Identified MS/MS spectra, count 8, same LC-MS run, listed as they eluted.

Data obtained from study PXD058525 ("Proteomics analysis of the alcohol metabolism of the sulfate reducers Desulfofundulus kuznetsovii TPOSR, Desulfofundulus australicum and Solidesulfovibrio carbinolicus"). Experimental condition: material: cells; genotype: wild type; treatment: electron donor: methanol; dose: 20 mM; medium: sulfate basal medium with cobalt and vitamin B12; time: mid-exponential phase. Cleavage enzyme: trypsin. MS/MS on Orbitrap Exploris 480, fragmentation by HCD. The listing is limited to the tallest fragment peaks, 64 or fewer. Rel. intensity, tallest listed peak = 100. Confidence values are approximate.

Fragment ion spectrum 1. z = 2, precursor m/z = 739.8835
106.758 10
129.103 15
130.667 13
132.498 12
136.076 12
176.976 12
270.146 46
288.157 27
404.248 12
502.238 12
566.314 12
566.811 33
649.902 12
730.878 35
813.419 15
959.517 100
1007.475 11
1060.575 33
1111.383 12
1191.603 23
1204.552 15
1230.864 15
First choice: SSLMTPTNKDEKK
Chance of being right: 0.90
Molecular formula: C61H107N17O23S; Precursor error: +5.3 ppm; Neutral mass: 1477.752 Da
Explained peaks: 129.103 y1-H2O, 270.146 b3-H2O, 288.157 b3, 404.248 y3, 502.238 b5-H2O, 730.878 precursor-H2O++, 959.517 y8, 1060.575 y9, 1191.603 y10, 1204.552 b11

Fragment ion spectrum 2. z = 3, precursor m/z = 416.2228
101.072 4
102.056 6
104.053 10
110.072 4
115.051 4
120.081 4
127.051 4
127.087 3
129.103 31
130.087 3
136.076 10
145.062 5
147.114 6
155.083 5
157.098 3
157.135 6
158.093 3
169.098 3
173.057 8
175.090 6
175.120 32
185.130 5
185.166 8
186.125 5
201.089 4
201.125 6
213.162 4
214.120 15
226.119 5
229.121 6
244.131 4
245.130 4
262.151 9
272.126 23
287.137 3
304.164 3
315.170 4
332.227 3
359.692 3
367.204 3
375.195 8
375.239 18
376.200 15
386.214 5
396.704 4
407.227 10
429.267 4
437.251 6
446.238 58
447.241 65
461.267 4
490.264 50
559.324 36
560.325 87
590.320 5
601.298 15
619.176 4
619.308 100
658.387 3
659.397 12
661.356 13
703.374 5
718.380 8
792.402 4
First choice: QAALAMAEEGKK
Chance of being right: 0.90
Molecular formula: C52H91N15O18S; Precursor error: +6.3 ppm; Neutral mass: 1245.647 Da
Explained peaks: 101.072 a1, 102.056 imm. E, 104.053 imm. M, 129.103 y1-H2O, 130.087 y1-NH3, 147.114 y1, 332.227 y3, 367.204 b4-NH3, 396.704 y7++, 437.251 b5-H2O, 590.320 y5, 661.356 y6, 792.402 y7

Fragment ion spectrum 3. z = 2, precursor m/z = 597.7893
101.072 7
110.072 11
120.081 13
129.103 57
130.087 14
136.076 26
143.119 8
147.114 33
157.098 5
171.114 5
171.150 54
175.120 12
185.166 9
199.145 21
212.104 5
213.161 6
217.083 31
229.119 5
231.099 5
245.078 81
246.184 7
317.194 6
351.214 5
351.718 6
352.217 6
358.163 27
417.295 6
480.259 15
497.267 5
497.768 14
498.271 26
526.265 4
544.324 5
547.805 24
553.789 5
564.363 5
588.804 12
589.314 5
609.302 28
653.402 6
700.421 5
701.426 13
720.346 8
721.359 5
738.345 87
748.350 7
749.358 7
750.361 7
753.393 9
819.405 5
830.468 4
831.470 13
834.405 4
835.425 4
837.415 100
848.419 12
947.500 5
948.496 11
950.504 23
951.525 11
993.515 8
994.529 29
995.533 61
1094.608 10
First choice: DEIVEEYAAR
Chance of being right: 0.99
Molecular formula: C51H79N13O20; Precursor error: +6.4 ppm; Neutral mass: 1193.564 Da
Explained peaks: 136.076 imm. Y, 175.120 y1, 185.166 internal-IV-CO, 213.161 internal-IV, 217.083 a2, 229.119 internal-VE, 245.078 b2, 317.194 y3, 358.163 b3, 480.259 y4, 609.302 y5, 738.345 y6, 819.405 y7-H2O, 837.415 y7, 950.504 y8

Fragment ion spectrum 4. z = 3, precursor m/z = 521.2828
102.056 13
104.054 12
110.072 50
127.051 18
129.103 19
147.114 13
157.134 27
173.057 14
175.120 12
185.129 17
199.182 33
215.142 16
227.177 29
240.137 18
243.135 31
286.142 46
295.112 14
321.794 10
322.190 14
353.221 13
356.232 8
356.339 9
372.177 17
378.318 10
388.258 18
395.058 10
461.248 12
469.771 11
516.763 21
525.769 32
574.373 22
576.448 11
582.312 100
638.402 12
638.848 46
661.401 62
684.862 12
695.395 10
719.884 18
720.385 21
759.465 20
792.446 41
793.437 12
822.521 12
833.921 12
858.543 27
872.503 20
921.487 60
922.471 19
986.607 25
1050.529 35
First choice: GDLLLEEMSSALRK
Chance of being right: 0.99
Molecular formula: C66H116N18O23S; Precursor error: +5.4 ppm; Neutral mass: 1560.827 Da
Explained peaks: 102.056 imm. E, 104.054 imm. M, 129.103 y1-H2O, 147.114 y1, 173.057 b2, 199.182 internal-LL-CO, 215.142 internal-LE-CO, 227.177 internal-LL, 243.135 internal-LE, 286.142 b3, 372.177 internal-LEE, 461.248 y8++, 516.763 y9-H2O++, 525.769 y9++, 574.373 y5, 582.312 y10++, 638.848 y11++, 661.401 y6, 695.395 y12++, 792.446 y7, 921.487 y8, 1050.529 y9
Looks chimeric with: LAVGRFDLIHTVDNVELAHILQK (5+), giving 185.129 b2, 388.258 y3, 638.402 y5, 822.521 y7, 872.503 b8

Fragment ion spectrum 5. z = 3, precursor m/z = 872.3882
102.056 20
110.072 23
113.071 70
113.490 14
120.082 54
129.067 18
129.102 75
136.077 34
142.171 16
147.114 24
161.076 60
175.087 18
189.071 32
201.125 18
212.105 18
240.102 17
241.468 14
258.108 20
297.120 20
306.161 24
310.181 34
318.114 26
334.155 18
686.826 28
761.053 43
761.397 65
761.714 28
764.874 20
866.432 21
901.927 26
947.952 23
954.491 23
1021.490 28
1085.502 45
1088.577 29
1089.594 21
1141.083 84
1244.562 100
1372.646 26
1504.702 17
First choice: GMEQGAFDYLMKPAEMDDLYYK
Chance of being right: 0.90
Molecular formula: C117H171N25O37S3; Precursor error: -0.1 ppm; Neutral mass: 2614.143 Da
Explained peaks: 102.056 imm. E, 120.082 imm. F, 129.102 y1-H2O, 136.077 imm. Y, 147.114 y1, 161.076 a2, 189.071 b2, 310.181 y2, 318.114 b3, 686.826 y11++, 947.952 y15++, 1021.490 y16++, 1085.502 y18++, 1244.562 y10, 1372.646 y11

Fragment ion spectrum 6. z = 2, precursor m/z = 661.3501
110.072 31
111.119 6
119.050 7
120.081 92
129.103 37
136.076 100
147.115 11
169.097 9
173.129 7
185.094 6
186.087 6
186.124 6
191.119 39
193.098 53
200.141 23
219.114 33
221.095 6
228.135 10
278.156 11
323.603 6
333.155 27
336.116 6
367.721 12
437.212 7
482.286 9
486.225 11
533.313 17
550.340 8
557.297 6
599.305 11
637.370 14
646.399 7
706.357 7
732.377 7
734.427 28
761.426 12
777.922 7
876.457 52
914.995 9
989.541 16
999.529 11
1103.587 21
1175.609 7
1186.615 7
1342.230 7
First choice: FANIDDIAALMK
Chance of being right: 0.99
Molecular formula: C59H96N14O18S; Precursor error: +8.2 ppm; Neutral mass: 1320.686 Da
Explained peaks: 120.081 imm. F, 129.103 y1-H2O, 147.115 y1, 191.119 a2, 200.141 internal-NI-CO, 219.114 b2, 228.135 internal-NI, 278.156 y2, 333.155 b3, 533.313 y5, 646.399 y6, 761.426 y7, 876.457 y8, 989.541 y9, 1103.587 y10

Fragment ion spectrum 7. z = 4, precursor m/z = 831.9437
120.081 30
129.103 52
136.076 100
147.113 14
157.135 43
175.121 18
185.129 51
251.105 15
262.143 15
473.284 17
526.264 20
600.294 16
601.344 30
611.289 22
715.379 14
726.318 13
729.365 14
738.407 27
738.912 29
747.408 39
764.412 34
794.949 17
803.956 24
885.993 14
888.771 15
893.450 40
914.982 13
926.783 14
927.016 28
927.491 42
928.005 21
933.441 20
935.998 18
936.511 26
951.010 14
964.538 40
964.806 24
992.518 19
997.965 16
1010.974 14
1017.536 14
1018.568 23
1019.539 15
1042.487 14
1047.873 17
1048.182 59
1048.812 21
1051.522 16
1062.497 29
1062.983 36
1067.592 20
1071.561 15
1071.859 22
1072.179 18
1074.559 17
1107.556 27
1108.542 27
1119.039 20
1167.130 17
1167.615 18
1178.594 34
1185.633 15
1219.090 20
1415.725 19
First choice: GVKPIRPTTGGNDLSIYTYLADVEYQVQAR
Chance of being right: 0.90
Molecular formula: C148H234N40O47; Precursor error: +9.2 ppm; Neutral mass: 3323.746 Da
Explained peaks: 129.103 a2, 136.076 imm. Y, 175.121 y1, 473.284 y4, 601.344 y5, 738.407 b15-H2O++, 738.912 b15-NH3++, 747.408 b15++, 764.412 y6, 794.949 b16-H2O++, 803.956 b16++, 893.450 y7, 927.016 b18-H2O++, 927.491 b18-NH3++, 935.998 b18++, 992.518 y8, 1017.536 b19++, 1107.556 y9, 1167.130 b22++, 1178.594 y10, 1415.725 y25++

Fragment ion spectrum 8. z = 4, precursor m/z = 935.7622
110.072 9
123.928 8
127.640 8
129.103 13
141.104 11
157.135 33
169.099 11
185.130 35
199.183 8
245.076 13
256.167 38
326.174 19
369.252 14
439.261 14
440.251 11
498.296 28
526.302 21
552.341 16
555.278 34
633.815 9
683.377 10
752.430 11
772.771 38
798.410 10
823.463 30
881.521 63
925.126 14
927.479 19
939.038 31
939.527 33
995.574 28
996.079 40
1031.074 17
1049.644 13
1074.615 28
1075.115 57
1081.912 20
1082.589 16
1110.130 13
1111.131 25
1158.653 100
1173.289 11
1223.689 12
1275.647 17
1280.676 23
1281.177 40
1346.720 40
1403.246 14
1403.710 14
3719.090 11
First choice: ALAIEPEVILMDEPASALDPIATQKIEELIHELK
Chance of being right: 0.90
Molecular formula: C168H279N39O54S; Precursor error: +5.1 ppm; Neutral mass: 3739.020 Da
Explained peaks: 110.072 imm. H, 129.103 y1-H2O, 141.104 internal-PA-CO, 157.135 a2, 169.099 internal-PA, 185.130 b2, 245.076 internal-DE, 256.167 b3, 326.174 internal-PEV, 369.252 b4, 439.261 internal-PEVI, 440.251 internal-PASAL, 498.296 b5, 526.302 y4, 552.341 internal-PEVIL, 555.278 internal-PASALD, 772.771 y21+++, 823.463 b8, 881.521 y7, 939.038 y16++, 995.574 y17++, 996.079 y17++ isotope, 1074.615 y19++, 1075.115 y19++ isotope, 1110.130 y20++, 1158.653 y21++